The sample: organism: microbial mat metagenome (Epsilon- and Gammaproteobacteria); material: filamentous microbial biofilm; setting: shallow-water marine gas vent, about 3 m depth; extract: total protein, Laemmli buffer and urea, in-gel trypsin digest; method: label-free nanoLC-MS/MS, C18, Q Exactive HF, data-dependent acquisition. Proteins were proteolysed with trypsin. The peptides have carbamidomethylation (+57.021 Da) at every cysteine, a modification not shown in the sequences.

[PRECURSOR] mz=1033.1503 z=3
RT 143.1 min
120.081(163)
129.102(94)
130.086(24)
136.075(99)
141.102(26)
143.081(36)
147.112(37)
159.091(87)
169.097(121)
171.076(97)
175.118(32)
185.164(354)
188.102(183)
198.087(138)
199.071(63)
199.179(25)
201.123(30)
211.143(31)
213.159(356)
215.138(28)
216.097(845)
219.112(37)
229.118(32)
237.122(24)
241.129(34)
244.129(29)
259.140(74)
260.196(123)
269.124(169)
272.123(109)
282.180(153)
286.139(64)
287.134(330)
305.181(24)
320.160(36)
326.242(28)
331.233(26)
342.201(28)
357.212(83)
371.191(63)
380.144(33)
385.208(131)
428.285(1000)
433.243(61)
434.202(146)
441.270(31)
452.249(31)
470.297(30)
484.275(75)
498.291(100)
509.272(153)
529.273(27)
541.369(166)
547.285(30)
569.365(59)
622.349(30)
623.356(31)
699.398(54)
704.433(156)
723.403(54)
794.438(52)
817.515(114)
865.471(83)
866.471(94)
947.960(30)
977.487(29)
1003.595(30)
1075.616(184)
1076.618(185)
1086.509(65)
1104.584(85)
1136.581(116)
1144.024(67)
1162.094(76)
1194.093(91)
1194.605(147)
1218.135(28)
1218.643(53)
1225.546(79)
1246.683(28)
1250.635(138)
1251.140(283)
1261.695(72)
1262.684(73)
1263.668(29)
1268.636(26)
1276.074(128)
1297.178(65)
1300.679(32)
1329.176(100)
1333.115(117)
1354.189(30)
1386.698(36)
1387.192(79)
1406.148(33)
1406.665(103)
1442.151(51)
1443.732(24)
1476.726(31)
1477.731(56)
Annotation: Imm-F 120.081; y1-H2O 129.102; y1-NH3 130.086; Imm-Y 136.075; internal PA-CO 141.102; y1 147.112; Imm-W 159.091; internal PA 169.097; a2 188.102; b2-H2O 198.087; b2-NH3 199.071; internal LP 211.143; internal LT 215.138; b2 216.097; internal AF 219.112; internal KD 244.129; a3 259.140; y2 260.196; b3-H2O 269.124; internal LPA 282.180; b3 287.134; internal TAF 320.160; y3 331.233; internal TYD 380.144; y4 428.285; internal TAFL 433.243; b4 434.202; b5-H2O 529.273; y5 541.369; b5 547.285; y6 704.433; y7 817.515; y8 1003.595; y18^2 1086.509; y19^2 1144.024; y20^2 1225.546; y10 1246.683; y21^2 1276.074; y23^2 1406.148; y12 1476.726
Likeliest peptide: NTAFLTYDYDDSSKDDDQWLYLPALK
Probability correct: 0.99
Theoretical neutral mass: 3096.4240 Da | Explained intensity: 52% | Cleavages seen: 17 of 25 | Order taken from the database: N1-T2, Y9-K14, D17-Q18